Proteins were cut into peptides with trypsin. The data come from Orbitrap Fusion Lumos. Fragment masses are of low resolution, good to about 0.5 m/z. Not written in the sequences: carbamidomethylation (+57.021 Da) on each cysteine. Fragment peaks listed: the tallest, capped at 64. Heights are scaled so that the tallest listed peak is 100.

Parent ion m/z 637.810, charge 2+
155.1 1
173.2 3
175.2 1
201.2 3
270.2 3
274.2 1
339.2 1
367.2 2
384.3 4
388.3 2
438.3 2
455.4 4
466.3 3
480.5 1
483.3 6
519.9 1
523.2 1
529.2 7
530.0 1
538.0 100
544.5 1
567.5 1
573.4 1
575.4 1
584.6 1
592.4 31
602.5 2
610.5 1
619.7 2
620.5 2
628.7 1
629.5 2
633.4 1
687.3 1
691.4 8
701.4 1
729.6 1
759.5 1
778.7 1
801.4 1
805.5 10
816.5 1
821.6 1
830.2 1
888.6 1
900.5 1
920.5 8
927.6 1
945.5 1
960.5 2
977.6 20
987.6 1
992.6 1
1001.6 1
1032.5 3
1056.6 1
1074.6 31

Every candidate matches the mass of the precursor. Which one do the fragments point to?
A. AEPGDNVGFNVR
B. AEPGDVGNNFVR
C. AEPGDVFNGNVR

AEPGDNVGFNVR (A). b and y ion matches: 14 for A, 10 for B and 12 for C.

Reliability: secure, 99%
Marked peaks:
173.2 a2
201.2 b2
270.2 a3
388.3 y3
538.0 y10++
592.4 y5
691.4 y6
805.5 y7
920.5 y8
977.6 y9
1074.6 y10